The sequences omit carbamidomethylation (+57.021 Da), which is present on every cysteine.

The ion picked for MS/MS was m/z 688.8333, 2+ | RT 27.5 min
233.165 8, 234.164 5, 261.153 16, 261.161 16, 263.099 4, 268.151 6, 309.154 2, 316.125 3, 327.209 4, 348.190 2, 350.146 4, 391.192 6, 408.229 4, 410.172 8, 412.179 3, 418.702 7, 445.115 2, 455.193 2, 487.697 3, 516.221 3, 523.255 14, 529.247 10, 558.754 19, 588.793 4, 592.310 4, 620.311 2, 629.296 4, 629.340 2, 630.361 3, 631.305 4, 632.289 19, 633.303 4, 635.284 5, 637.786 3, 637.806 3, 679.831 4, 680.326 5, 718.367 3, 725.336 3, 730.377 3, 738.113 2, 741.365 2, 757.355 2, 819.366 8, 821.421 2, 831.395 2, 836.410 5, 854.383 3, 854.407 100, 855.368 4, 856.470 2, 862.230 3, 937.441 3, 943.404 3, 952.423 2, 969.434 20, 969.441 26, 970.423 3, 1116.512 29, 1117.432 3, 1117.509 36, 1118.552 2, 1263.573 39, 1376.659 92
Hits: {"IFFDPQTHTDR": "99%"}
Mods: none; Molecular formula: C62H89N17O19; Precursor error: -0.0 ppm; Bond coverage: 7 of 10; Species: Caulobacter vibrioides; Measured neutral mass: 1375.652 Da; Termini: one end was not made by the enzyme
Explained peaks: {"y3": 391.192, "y5": 629.296, "y6": 757.355, "y7": 854.407, "y8": 969.441, "y9": 1116.512, "y9²⁺": 558.754, "y10": 1263.573, "y10²⁺": 632.289, "b2": 261.161, "b3": 408.229, "b4": 523.255, "b5": 620.311, "y7-H2O": 836.410, "y7-H2O²⁺": 418.702, "y8-NH3": 952.423, "b7-H2O": 831.395, "a2": 233.165, "a5": 592.310, "precursor-H2O²⁺": 679.831, "precursor-NH3²⁺": 680.326, "precursor": 1376.659, "internal-FFD": 410.172, "y9 iso1": 1117.509}

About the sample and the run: Sample source (organism): Caulobacter vibrioides NA1000. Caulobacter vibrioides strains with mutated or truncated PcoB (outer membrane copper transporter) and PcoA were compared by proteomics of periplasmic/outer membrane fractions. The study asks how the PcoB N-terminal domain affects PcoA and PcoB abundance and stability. Sample conditions: strain: NA1000; medium: PYE. The proteins had been digested by trypsin. MS/MS acquired on timsTOF Pro.